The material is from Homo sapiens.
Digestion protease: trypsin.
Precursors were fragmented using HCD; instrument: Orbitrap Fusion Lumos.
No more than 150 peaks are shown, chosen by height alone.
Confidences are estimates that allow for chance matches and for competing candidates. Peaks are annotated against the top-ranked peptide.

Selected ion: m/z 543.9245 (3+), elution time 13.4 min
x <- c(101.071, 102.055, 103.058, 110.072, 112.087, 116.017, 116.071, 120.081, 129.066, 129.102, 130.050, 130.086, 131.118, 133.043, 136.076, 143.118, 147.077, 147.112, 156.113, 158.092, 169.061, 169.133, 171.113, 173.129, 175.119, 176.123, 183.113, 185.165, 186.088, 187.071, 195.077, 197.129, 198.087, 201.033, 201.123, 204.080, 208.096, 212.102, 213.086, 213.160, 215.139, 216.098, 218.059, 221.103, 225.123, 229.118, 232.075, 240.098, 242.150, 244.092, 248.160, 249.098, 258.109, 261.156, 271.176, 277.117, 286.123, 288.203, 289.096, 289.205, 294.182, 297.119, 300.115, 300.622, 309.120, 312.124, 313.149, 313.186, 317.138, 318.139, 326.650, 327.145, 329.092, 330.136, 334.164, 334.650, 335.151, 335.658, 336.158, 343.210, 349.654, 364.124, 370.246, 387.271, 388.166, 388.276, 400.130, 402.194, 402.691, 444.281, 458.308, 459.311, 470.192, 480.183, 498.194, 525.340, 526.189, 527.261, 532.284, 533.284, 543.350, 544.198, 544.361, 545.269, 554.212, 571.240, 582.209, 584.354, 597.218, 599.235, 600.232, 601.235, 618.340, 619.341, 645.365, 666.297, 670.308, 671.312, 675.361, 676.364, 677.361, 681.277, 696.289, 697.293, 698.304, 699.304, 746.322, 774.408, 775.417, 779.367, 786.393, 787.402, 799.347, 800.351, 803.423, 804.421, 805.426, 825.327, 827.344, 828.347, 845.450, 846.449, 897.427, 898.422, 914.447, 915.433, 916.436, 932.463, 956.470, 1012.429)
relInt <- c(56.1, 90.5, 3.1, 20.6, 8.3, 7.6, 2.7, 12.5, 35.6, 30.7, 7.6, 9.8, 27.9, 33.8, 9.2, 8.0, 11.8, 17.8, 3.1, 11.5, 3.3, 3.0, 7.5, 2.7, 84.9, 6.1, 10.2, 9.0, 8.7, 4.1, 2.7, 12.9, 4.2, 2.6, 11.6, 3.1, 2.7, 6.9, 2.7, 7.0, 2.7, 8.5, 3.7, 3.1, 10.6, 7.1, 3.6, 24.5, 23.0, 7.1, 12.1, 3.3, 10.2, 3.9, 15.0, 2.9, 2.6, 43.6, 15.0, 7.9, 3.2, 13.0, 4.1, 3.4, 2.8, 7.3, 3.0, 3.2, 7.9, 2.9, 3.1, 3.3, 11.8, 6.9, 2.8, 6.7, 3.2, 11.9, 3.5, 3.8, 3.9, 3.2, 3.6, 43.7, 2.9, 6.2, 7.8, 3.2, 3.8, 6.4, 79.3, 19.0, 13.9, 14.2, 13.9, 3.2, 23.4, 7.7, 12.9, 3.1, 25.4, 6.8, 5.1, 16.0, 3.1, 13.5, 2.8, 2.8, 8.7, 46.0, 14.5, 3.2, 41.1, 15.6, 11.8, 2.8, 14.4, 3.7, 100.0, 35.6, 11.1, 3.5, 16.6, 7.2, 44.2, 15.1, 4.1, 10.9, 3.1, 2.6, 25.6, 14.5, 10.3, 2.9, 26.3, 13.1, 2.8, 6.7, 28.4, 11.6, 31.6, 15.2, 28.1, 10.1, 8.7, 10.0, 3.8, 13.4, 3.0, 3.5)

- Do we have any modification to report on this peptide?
  Yes, this peptide carries carbamidomethylation on C1, oxidation on H3 and carbamidomethylation on C9.

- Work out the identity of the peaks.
  175.12 = y1; 288.20 = y2; 387.27 = y3; 458.31 = y4; 618.34 = y5; 675.36 = y6; 803.42 = y7; 932.46 = y8; 317.14 = b2; 470.19 = b3; 599.24 = b4; 698.30 = b5; 349.65 = b5++; 827.34 = b6; 1012.43 = b8; 158.09 = y1-NH3; 271.18 = y2-NH3; 370.25 = y3-NH3; 786.39 = y7-NH3; 914.45 = y8-H2O; 915.43 = y8-NH3; 300.12 = b2-NH3; 582.21 = b4-NH3; 681.28 = b5-NH3; 133.04 = a1; 571.24 = a4; 670.31 = a5; 799.35 = a6; 143.12 = int AV-CO; 171.11 = int AV; 185.17 = int VL-CO; 186.09 = int QG; 201.12 = int EV-CO; 204.08 = int C[Carbamidomethyl]A-CO; 213.16 = int VL; 218.06 = int GC[Carbamidomethyl]; 229.12 = int EV; 232.08 = int C[Carbamidomethyl]A; 240.10 = int EQ-H2O; 258.11 = int EQ; 289.10 = int GC[Carbamidomethyl]A; 388.17 = int GC[Carbamidomethyl]AV; 101.07 = immonium Q; 102.06 = immonium E; 110.07 = immonium H; 112.09 = immonium R-NH3; 103.06 = immonium E 13C; 176.12 = y1 13C; 289.21 = y2 13C; 318.14 = b2 13C; 388.28 = y3 13C; 459.31 = y4 13C; 619.34 = y5 13C; 671.31 = a5 13C; 676.36 = y6 13C; 677.36 = y6 13C2; 699.30 = b5 13C; 787.40 = y7-NH3 13C; 800.35 = a6 13C; 804.42 = y7 13C; 805.43 = y7 13C2; 828.35 = b6 13C; 916.44 = y8-NH3 13C

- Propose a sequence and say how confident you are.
  C[Carbamidomethyl]RH[Oxidation]EVEQGC[Carbamidomethyl]AVLR
Probability: 0.90

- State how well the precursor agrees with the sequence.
  The mass error is +0.3 ppm, as the calculated m/z is 543.9243.